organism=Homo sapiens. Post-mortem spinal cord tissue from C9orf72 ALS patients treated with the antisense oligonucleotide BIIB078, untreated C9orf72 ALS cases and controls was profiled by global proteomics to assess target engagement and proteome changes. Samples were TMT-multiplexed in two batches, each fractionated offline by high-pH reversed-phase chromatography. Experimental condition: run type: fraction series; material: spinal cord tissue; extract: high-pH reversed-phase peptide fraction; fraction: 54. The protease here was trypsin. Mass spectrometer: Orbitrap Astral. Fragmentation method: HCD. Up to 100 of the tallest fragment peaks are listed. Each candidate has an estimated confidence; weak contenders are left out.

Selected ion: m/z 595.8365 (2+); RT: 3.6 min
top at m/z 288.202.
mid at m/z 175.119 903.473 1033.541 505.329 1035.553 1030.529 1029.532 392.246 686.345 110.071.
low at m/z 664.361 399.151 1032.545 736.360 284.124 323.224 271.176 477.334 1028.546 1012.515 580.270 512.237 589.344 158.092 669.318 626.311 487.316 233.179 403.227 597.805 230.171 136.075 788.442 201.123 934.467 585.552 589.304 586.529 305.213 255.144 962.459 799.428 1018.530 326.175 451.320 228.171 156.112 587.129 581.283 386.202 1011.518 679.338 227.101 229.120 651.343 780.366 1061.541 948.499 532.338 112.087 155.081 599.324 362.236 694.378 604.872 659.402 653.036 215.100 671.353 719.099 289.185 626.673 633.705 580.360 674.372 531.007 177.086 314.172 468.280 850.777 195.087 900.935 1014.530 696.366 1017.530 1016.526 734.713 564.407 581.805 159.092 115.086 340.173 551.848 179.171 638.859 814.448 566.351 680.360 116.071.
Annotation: 112.087 -> R-NH3 immonium, 155.081 -> PG internal, 158.092 -> y1-NH3, 175.119 -> y1, 201.123 -> DL-CO internal, 229.120 -> DL internal, 271.176 -> y2-NH3, 284.124 -> PGE internal, 288.202 -> y2, 305.213 -> tag ion, 386.202 -> y3-NH3, 392.246 -> b1, 399.151 -> PGED internal, 403.227 -> y3, 477.334 -> a2, 487.316 -> b2-H2O, 505.329 -> b2, 512.237 -> PGEDL internal, 659.402 -> b4, 669.318 -> y6-NH3, 686.345 -> y6, 788.442 -> b5, 799.428 -> y7, 903.473 -> b6
Best match: (tmtpro)-SLPGEDLR, probability 0.99
Monoisotopic mass: 1189.6627 Da
Explained intensity: 50%
Cleavages seen: 6 of 7
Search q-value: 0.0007
From protein: Peroxisome biogenesis factor 10 (PEX10, O60683)
Species: Homo sapiens
Measured neutral mass: 1189.658 Da
Order taken from the database: P3-G4